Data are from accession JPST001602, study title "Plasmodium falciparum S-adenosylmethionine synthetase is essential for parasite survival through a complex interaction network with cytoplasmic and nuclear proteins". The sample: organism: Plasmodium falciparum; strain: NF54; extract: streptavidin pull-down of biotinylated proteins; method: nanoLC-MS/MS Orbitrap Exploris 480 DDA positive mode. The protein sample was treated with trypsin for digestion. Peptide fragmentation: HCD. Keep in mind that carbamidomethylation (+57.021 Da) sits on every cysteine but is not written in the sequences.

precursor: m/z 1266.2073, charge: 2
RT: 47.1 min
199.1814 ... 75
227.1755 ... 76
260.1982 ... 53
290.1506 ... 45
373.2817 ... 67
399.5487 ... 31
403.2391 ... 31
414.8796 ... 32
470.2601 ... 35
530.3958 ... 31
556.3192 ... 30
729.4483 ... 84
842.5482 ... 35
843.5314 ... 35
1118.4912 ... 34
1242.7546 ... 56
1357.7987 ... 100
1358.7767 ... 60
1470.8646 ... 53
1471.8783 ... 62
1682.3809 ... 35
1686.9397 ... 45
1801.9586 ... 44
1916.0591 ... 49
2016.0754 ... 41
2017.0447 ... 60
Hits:
1. LLFAATNNDTIDSSLLIDQIIIK [probable]
PTMs: none
Explained intensity: 64%
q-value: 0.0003
Precursor neutral mass: 2530.400 Da
Annotated peaks: 1357.7987: y12 | 729.4483: y6 | 227.1755: b2 | 199.1814: a2 | 373.2817: y3 | 1471.8783: y13 13C | 1242.7546: y11 | 260.1982: y2 | 1470.8646: y13 | 290.1506: internal-FAA | 1686.9397: y15 | 2016.0754: y18 | 470.2601: internal-LIDQ | 842.5482: y7